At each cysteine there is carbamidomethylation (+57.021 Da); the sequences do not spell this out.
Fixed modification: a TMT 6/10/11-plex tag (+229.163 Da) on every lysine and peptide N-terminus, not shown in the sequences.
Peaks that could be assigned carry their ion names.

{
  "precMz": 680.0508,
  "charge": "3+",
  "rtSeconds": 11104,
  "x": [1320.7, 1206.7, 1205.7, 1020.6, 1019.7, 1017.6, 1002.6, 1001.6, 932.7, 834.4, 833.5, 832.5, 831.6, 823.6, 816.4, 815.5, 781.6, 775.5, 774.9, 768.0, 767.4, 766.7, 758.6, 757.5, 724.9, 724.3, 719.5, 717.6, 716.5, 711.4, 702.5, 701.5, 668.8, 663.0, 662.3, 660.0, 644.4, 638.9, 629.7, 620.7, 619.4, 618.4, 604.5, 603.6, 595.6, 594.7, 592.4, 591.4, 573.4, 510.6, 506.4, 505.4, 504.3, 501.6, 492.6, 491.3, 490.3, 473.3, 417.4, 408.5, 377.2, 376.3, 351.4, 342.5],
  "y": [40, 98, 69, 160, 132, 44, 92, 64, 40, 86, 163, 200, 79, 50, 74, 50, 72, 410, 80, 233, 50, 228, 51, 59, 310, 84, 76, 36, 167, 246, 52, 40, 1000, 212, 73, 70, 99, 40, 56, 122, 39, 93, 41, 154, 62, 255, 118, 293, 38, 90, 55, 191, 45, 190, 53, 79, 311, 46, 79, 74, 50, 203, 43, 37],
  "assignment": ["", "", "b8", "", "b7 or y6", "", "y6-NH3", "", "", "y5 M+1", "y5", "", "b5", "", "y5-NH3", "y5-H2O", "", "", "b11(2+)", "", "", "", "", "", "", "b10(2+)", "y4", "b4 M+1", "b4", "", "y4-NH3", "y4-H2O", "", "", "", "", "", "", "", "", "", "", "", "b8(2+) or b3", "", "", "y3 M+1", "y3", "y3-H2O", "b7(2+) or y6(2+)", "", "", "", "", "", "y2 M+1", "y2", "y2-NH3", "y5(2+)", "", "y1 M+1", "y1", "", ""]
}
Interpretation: IIFIDSTWNQTNK, probability 99%
PTMs: only the fixed ones
Molecular formula: C88[13C]8H150N20[15N]2O26
Monoisotopic mass: 2037.1301 Da
Intensity explained: 35%
Cleavages seen: 7 of 12
Protein's organism: Homo sapiens

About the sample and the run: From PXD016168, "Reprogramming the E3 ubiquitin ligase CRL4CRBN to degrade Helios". Origin (species): Homo sapiens. Sample conditions: run type: fraction series; strain: Jurkat; material: cells; health: T-cell acute lymphoblastic leukemia cell line; time: 4 hours; tmt channels: vehicle (DMSO) x3, ALV1 1 µM, ALV2 1 µM; fraction: 7. Proteolytic enzyme: trypsin. MS2 spectra: CID, acquired on Orbitrap Fusion Lumos. MS2 resolution: low (0.5 m/z tolerance).